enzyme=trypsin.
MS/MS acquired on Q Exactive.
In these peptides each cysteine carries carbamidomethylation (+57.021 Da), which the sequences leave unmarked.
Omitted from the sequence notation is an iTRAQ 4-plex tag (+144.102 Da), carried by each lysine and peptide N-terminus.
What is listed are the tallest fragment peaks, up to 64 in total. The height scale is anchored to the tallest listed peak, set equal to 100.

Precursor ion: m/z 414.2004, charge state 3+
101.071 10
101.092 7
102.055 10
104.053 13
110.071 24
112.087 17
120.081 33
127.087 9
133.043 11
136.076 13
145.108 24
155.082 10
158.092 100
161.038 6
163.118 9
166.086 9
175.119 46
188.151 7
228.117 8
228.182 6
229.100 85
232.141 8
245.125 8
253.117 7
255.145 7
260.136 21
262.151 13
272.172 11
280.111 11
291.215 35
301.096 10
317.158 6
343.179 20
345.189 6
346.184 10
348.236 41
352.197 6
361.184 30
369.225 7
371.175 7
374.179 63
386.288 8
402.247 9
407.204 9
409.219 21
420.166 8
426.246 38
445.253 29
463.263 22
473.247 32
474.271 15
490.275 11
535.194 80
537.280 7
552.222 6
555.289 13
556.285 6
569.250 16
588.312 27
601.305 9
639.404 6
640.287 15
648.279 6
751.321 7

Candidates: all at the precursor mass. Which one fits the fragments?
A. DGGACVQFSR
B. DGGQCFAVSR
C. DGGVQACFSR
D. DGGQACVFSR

Which one? C, DGGVQACFSR.

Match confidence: 99%
Ion assignments: [(175.12, "y1"), (262.15, "y2"), (409.22, "y3"), (569.25, "y4"), (640.29, "y5"), (260.14, "b1"), (317.16, "b2"), (374.18, "b3"), (473.25, "b4"), (601.31, "b5"), (158.09, "y1-NH3"), (245.13, "y2-NH3"), (552.22, "y4-NH3"), (751.32, "y6-NH3"), (232.14, "a1"), (346.18, "a3"), (445.25, "a4"), (101.07, "Imm-Q"), (112.09, "Imm-R-NH3"), (120.08, "Imm-F"), (133.04, "Imm-C(cam)"), (145.11, "whole tag")]